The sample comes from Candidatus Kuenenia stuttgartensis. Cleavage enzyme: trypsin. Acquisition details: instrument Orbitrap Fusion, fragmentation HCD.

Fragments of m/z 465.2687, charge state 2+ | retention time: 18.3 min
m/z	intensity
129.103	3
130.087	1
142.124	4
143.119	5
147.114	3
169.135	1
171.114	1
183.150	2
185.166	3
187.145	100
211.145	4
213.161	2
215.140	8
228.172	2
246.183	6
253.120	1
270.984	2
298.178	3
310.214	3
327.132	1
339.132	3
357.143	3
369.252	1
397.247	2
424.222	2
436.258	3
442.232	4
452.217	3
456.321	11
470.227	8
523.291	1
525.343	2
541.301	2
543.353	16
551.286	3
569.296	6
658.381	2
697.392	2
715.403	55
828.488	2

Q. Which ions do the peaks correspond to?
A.
m/z 129.103: y1-H2O
m/z 130.087: y1-NH3
m/z 143.119: internal-IG-CO
m/z 147.114: y1
m/z 171.114: internal-IG
m/z 183.150: internal-PL-CO
m/z 185.166: internal-LV-CO
m/z 187.145: a2
m/z 211.145: internal-PL
m/z 213.161: internal-LV
m/z 215.140: b2
m/z 228.172: y2-H2O
m/z 246.183: y2
m/z 298.178: internal-SPL
m/z 310.214: internal-PLV
m/z 357.143: internal-GDSP
m/z 397.247: internal-SPLV
m/z 456.321: y4
m/z 525.343: y5-H2O
m/z 543.353: y5
m/z 658.381: y6
m/z 697.392: y7-H2O
m/z 715.403: y7
m/z 828.488: y8

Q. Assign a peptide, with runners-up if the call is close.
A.
* TIGDSPLVK (prob. 99%)

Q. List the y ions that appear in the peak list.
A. y1, y2, y4, y5, y6, y7 and y8.

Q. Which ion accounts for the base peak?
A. The peak at m/z 187.145 is a2: the first 2 residues (TI), charge 1+, minus CO.

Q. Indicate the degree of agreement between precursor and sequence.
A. Error in ppm: -0.1 (calculated m/z 465.2687).